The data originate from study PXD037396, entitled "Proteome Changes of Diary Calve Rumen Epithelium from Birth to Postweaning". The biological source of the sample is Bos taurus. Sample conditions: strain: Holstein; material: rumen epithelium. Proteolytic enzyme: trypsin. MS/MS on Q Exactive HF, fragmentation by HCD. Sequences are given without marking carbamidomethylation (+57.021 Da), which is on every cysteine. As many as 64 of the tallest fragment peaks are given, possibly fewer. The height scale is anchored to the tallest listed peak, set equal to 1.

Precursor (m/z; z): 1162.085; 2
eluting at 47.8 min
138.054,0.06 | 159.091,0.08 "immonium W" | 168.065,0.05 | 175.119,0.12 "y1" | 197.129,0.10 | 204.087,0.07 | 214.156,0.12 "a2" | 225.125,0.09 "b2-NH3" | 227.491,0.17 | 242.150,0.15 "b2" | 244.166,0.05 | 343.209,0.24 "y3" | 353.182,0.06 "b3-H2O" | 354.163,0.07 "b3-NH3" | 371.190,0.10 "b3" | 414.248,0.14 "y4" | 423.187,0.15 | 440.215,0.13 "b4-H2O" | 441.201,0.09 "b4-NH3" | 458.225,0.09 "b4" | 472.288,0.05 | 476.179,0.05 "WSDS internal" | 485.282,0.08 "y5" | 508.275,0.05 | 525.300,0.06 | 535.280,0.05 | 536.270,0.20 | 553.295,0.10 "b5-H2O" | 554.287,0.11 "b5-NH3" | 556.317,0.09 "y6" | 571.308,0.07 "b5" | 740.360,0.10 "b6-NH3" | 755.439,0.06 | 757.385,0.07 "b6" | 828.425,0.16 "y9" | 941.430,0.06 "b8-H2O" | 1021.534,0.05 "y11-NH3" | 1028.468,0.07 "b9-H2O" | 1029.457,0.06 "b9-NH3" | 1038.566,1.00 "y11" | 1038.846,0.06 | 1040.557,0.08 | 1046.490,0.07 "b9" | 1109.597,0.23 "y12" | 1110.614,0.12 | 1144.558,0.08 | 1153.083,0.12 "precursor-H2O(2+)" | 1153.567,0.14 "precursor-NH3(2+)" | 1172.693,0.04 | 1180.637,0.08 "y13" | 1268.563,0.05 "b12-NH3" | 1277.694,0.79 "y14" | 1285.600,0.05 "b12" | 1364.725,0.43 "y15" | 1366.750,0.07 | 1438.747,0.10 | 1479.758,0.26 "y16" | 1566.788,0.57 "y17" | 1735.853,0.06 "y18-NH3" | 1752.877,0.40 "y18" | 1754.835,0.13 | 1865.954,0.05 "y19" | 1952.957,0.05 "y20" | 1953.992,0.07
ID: QLESLWSDSPAAPLGSQAAAPAR
Certainty: very high, 99%
Intensity explained: 79%; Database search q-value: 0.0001